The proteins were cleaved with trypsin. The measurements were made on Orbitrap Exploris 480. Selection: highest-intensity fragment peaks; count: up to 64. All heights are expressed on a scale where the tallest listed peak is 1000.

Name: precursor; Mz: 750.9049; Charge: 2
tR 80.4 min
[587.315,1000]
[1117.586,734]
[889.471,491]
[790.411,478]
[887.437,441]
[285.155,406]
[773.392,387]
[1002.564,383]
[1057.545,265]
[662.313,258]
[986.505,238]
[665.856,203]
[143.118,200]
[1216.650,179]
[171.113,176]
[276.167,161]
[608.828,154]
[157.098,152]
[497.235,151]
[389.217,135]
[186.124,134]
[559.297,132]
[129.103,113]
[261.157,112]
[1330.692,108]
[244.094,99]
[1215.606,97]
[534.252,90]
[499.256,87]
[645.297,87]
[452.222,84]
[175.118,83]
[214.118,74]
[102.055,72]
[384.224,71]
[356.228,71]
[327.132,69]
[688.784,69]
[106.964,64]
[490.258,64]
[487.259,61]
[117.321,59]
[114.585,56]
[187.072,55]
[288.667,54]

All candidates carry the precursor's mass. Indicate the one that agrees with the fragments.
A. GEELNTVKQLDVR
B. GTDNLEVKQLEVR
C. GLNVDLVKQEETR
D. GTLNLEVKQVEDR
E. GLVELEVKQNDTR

GLNVDLVKQEETR, candidate C. b and y ions matched to peaks: 3 for A, 1 for B, 17 for C, 1 for D and 5 for E.

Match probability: 0.99
Assignments: 175.12 (y1) | 276.17 (y2) | 534.25 (y4) | 662.31 (y5) | 790.41 (y6) | 889.47 (y7) | 1002.56 (y8) | 1117.59 (y9) | 559.30 (y9(2+)) | 1216.65 (y10) | 608.83 (y10(2+)) | 1330.69 (y11) | 665.86 (y11(2+)) | 171.11 (b2) | 285.16 (b3) | 384.22 (b4) | 499.26 (b5) | 773.39 (y6-NH3) | 143.12 (a2) | 356.23 (a4) | 186.12 (internal NV-CO) | 214.12 (internal NV) | 102.06 (Imm-E)